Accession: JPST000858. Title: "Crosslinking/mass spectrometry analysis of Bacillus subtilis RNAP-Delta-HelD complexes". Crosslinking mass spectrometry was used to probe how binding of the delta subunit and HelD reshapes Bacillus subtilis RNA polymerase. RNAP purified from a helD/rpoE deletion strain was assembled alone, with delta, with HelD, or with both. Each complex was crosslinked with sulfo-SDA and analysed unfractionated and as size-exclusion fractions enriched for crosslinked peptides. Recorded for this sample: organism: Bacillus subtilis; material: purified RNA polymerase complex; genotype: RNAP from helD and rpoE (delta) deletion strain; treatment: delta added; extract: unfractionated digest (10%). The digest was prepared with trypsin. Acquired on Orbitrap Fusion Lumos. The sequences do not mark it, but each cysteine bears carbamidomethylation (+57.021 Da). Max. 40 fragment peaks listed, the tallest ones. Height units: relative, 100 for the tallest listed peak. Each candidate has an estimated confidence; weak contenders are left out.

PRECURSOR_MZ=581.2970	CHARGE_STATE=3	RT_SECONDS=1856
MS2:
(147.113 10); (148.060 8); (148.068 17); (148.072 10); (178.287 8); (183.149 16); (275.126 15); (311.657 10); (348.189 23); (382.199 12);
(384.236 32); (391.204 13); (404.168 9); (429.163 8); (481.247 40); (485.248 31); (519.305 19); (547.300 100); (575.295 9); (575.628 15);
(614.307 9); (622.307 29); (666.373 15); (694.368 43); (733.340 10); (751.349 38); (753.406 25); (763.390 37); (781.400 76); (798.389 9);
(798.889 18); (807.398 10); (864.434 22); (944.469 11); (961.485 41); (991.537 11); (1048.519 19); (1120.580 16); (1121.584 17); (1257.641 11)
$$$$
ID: RLNYFSPIEHHSNK 0.99
PTMs: none
Elemental formula: C78H116N24O22
Monoisotopic mass: 1740.8696 Da
Precursor error: -0.2 ppm
Matched intensity: 89%
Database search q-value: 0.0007
Neutral mass: 1740.869 Da
Stretches of unproven order: R1-N3, S12-N13
Peak identities: 147.11 (y1), 348.19 (y3), 485.25 (y4), 622.31 (y5), 311.66 (y5^2), 751.35 (y6), 864.43 (y7), 961.49 (y8), 481.25 (y8^2), 1048.52 (y9), 384.24 (b3), 547.30 (b4), 694.37 (b5), 781.40 (b6), 391.20 (b6^2), 991.54 (b8), 1120.58 (b9), 1257.64 (b10), 798.39 (b13^2), 733.34 (y6-H2O), 944.47 (y8-NH3), 763.39 (b6-H2O), 382.20 (b6-H2O^2), 519.31 (a4), 666.37 (a5), 753.41 (a6), 575.30 (precursor-H2O^3), 575.63 (precursor-NH3^3), 275.13 (HH internal), 404.17 (EHH internal), 614.31 (PIEHH internal), 1121.58 (b9+i)